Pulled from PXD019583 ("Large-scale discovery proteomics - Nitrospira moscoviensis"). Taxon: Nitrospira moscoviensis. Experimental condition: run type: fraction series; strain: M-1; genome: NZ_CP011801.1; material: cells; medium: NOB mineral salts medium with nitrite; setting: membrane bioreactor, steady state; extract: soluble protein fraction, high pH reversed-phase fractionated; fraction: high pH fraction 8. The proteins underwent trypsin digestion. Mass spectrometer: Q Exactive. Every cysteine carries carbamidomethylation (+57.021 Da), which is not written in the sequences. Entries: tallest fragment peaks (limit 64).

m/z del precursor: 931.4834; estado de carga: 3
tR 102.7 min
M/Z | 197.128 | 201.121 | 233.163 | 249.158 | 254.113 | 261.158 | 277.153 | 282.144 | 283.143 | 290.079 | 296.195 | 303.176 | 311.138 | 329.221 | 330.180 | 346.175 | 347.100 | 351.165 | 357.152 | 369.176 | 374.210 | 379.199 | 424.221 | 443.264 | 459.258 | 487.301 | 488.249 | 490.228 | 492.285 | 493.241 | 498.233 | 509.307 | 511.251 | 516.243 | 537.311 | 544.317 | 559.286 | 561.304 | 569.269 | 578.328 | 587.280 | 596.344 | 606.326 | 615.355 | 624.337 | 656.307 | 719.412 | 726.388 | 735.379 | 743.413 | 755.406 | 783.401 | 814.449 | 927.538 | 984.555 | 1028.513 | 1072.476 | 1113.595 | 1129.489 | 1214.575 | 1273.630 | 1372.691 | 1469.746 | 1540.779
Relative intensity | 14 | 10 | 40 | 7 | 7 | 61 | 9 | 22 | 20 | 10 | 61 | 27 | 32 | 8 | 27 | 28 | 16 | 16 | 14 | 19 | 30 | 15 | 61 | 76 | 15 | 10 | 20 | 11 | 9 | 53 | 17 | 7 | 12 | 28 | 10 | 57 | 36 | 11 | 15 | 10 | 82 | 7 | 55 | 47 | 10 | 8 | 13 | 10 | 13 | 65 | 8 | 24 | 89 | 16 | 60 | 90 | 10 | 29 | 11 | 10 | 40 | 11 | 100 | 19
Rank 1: IFYLSIPPSSFAPVCEGLAQAGLAGAR
Posterior probability: 0.99
Alternative assignments: nothing close
Modifications: only the fixed ones; Formula: C128H198N32O36S; Theoretical neutral mass: 2791.4367 Da; Precursor mass error: -3.0 ppm; Share of listed intensity explained: 71%; Backbone bonds with an ion: 18 of 26; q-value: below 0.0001; Protein's organism: Nitrospira moscoviensis; Neutral mass: 2791.428 Da; Residues the ladder does not order: I1-F2, L4-S5, P7-F11, G25-R27
Explained peaks: {"y15": 1469.746, "y21(2+)": 1028.513, "y9": 814.449, "internal PPSSFA": 587.280, "y8": 743.413, "b2": 261.158, "b3": 424.221, "y11": 984.555, "y6": 544.317, "b5-18": 606.326, "y7": 615.355, "a2": 233.163, "y13": 1273.630, "internal FY": 311.138, "y4": 374.210, "y12": 1113.595, "internal PPSSF": 516.243, "y3": 303.176, "internal PPS": 282.144, "internal FY-28": 283.143, "y16": 1540.779, "internal PPSS": 369.176, "internal CEG": 347.100, "y10": 927.538, "internal PV": 197.128, "y15(2+)": 735.379, "b6-18": 719.412, "internal FYLS": 511.251, "y14": 1372.691, "internal PSSFA": 490.228, "internal LS": 201.121, "b5": 624.337, "internal CE": 290.079, "y5": 487.301, "y8-17": 726.388, "internal YL": 277.153, "internal PVCEGL": 656.307, "a5": 596.344, "internal YL-28": 249.158}